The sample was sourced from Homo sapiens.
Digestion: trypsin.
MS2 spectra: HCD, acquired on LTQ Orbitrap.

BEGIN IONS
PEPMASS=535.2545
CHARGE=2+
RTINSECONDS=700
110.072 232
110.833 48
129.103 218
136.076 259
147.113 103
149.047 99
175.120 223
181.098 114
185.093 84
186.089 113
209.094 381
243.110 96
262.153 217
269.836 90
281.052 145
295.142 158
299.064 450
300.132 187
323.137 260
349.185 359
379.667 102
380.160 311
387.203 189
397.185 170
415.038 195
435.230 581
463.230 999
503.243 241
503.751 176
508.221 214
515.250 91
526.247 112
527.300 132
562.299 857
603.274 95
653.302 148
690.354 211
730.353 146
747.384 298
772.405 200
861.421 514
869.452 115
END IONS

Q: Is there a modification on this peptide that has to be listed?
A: Yes. Modification list: cyclisation to pyroglutamate on the N-terminus.

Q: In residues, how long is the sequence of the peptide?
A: Residues: 11.

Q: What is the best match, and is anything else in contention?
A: [Gln->pyro-Glu]-QPGGGQVNSSR [99%]

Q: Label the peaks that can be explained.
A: 463.230 [y4]; 562.299 [y5]; 861.421 [y9]; 209.094 [b2]; 349.185 [y3]; 380.160 [b5]; 747.384 [y7]; 323.137 [b4]; 175.120 [y1]; 262.153 [y2]; 508.221 [b6]; 690.354 [y6]; 300.132 [internal GGGQ]; 397.185 [internal PGGGQ]; 295.142 [a4]; 730.353 [y7-NH3]; 181.098 [a2]; 186.089 [internal GQ]; 243.110 [internal GGQ]

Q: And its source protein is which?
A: mRNA decay activator protein ZFP36L1 (ZFP36L1, Q07352), residues 104 to 114.

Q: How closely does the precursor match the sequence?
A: Taking 535.2547 as the calculated m/z, the error equals -0.4 ppm.

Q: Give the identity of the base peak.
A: The signal at m/z 463.230 is annotated y4: the last 4 residues (NSSR), charge 1+.